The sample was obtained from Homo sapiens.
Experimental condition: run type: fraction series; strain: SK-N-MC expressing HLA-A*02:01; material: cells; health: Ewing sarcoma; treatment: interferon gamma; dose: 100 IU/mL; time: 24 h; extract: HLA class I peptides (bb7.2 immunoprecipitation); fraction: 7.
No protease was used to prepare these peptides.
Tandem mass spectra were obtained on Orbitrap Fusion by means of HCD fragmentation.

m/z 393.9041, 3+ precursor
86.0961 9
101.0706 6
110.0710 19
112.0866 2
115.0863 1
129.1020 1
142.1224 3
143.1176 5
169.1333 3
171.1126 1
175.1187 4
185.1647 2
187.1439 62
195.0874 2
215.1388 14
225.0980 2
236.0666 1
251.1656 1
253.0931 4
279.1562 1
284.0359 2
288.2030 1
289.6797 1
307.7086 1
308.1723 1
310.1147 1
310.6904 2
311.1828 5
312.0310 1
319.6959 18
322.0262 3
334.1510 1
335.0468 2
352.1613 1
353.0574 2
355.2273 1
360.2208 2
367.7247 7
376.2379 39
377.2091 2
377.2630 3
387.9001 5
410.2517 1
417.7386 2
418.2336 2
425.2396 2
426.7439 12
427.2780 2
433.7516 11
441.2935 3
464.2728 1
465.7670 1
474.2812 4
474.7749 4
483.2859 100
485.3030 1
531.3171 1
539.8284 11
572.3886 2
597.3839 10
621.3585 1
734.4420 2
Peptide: TLVDHGIRRL (0.99)
Molecular formula: C51H90N18O14
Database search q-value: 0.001
Organism: Homo sapiens
Order not shown by the fragments: G6-R8, R9-L10
Matched peaks: 86.0961 = L/I immonium, 110.0710 = H immonium, 112.0866 = R-17 immonium, 143.1176 = internal GI-28, 171.1126 = internal GI, 187.1439 = a2, 195.0874 = internal HG, 215.1388 = b2, 225.0980 = internal DH-28, 253.0931 = internal DH, 288.2030 = y2, 307.7086 = y5(2+), 308.1723 = internal HGI, 310.1147 = internal DHG, 352.1613 = internal VDH, 360.2208 = y9(3+), 367.7247 = y6-17(2+), 376.2379 = y6(2+), 387.9001 = p-18(3+), 425.2396 = y7-17(2+), 427.2780 = y3-17, 433.7516 = y7(2+), 464.2728 = internal HGIR, 474.2812 = y8-18(2+), 474.7749 = y8-17(2+), 483.2859 = y8(2+), 531.3171 = y9-17(2+), 539.8284 = y9(2+), 597.3839 = y5-17, 734.4420 = y6-17